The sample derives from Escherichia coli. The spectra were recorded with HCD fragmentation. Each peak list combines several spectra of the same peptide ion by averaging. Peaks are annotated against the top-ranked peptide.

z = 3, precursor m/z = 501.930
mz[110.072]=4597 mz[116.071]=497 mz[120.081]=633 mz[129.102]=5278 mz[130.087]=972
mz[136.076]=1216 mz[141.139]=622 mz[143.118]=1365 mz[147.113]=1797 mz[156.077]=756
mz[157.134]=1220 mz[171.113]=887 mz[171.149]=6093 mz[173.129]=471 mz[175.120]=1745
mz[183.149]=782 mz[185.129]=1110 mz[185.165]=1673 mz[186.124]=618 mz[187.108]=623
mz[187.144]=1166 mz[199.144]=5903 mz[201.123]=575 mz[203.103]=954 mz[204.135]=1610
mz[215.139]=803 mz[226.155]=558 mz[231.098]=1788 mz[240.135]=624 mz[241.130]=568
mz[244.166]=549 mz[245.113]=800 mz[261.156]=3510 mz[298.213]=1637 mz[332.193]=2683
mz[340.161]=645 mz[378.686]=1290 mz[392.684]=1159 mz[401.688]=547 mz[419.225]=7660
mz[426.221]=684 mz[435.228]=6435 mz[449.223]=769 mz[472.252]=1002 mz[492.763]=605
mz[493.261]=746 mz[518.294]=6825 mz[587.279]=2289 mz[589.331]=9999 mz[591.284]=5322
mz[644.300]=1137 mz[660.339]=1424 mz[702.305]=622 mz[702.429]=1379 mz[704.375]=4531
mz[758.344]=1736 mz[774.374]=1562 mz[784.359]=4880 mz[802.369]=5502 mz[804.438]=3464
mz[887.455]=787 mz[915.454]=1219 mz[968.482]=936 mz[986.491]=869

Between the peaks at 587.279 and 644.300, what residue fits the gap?
The step is 57.021; glycine (G) has residue mass 57.021 and matches it.

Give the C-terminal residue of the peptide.
Lysine, K.

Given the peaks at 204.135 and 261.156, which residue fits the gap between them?
Gap of 57.021 observed, consistent with residue mass 57.021 for glycine (G).

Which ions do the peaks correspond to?
ion	m/z
y1 +K	147.11
y2 +G	204.14
y3 +G	261.16
y4 +A	332.19
y5 +S	419.23
y6 +V	518.29
y7 +A	589.33
b4	472.25
b5 +D	587.28
b6 +G	644.30
b8 +GT	802.37
b8^2	401.69
b9 +L	915.45
b10 +A	986.49
y1-18	129.10
y1-17	130.09
y2-18	186.12
y2-17	187.11
b2-17	241.13
b8-18	784.36
b8-18^2	392.68
b9-18^2	449.22
b10-18	968.48
a8	774.37
a9	887.46
int(AV-28)	143.12
int(LA-28)	157.13
int(AV)	171.11
int(LA)	185.13
int(TL-28)	187.14
int(TL)	215.14

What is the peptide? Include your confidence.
{"TRVDDGGTLAVSAGGK": "near certain, 99%"}

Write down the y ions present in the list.
y1, y2, y3, y4, y5, y6 and y7.